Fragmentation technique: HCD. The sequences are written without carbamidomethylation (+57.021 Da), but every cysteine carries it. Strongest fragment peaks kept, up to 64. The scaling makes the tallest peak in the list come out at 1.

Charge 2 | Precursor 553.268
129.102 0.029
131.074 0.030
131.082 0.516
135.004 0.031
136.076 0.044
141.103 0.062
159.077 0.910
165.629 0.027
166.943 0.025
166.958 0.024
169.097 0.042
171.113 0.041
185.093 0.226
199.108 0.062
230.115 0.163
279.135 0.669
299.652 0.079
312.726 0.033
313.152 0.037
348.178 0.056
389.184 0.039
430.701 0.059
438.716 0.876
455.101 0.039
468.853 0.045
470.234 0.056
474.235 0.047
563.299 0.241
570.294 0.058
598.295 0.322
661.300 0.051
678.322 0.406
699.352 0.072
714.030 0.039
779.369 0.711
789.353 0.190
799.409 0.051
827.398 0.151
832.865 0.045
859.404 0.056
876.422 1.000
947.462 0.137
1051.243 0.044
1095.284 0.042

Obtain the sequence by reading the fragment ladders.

Charge 2+ and m/z 553.268 put the neutral mass of the precursor at 1104.521 Da.

From the C-terminus, the y series, with water plus one proton (19.018) as its origin:
y2 279.135: +260.117 = a gap that fits L/I + M(+15.99), or P + Y (order open)
y4 563.299: +284.164 = a gap that fits Q + R (order open)
y5 678.322: +115.023 = D
y6 779.369: +101.047 = T
y7 876.422: +97.053 = P
y8 947.462: +71.040 = A
From: last y ion; to: whole peptide (MH+); difference: 158.07 = a gap that fits A + S, or G + T (order open)

Series: b; read from: N-terminus; start: a proton (1.007):
b2 159.077: +158.070 = a gap that fits A + S, or G + T (order open)
b3 230.115: +71.038 = A
b 699.352: +469.237 = an unassigned stretch
b 827.398: +128.046 = Q
From the end of the b ladder to the whole peptide (MH+, less water): 260.12 = a gap that fits L/I + M(+15.99), or P + Y (order open)

The complement of y 563.299 lies 156.11 from b 699.352: R

Partial sequence: [gap 158.070]APTDRQ[gap 260.117].

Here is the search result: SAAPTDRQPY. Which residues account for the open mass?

158.070 Da is SA, whose residues add up to 158.069.
260.117 Da is PY, whose residues add up to 260.116.
Calculated mass 1104.520 Da; observed 1104.521 Da.

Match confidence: 99%
Interpreted peaks:
mz,ion
131.082,a2
136.076,immonium Y
141.103,internal AP-CO
159.077,b2
169.097,internal AP
171.113,internal PT-CO
199.108,internal PT
230.115,b3
279.135,y2
389.184,y3-H2O
438.716,y7^2
470.234,internal PTDR
474.235,y8^2
563.299,y4
598.295,internal PTDRQ
661.300,y5-NH3
678.322,y5
699.352,b7
779.369,y6
799.409,a8
827.398,b8
859.404,y7-NH3
876.422,y7
947.462,y8